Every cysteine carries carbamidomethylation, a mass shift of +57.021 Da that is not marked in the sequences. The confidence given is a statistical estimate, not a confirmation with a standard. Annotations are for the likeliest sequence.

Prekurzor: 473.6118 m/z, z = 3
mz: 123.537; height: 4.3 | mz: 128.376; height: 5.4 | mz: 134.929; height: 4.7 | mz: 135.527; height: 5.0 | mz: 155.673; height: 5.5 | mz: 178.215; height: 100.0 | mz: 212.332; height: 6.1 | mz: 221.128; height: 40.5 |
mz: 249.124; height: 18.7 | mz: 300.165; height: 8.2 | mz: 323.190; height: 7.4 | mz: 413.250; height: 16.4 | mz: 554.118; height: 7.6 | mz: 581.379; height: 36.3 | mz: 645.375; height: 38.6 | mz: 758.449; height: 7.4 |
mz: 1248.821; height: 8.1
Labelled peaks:
* 645.375 = y(5)
* 323.190 = y(5)^2
* 758.449 = y(6) +I
* 249.124 = b(2) +TF
* 581.379 = y(5)-CH4SO
* 221.128 = a(2)
* 413.250 = int(IGK[GG])
Proposed peptides:
* TFIGK[GG]IPIM[Oxidation]LR: highly likely, 90%
Calculated mass: 1417.8115 Da; Backbone bonds with an ion: 3 of 10; Precursor neutral mass: 1417.814 Da; Order taken from the database: T1-F2, I3-K5, P7-R11

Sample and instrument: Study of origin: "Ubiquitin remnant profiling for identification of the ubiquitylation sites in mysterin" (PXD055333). The biological source of the sample is Homo sapiens. Conditions of this sample: strain: HEK293T; material: cells; genotype: mysterin RING finger and RZ finger mutant (H4014N/H4509A) overexpression; extract: K-ε-GG ubiquitin remnant peptide enrichment. The protease used was trypsin. The fragmentation method was HCD, and the measurements were made on Orbitrap Fusion Lumos.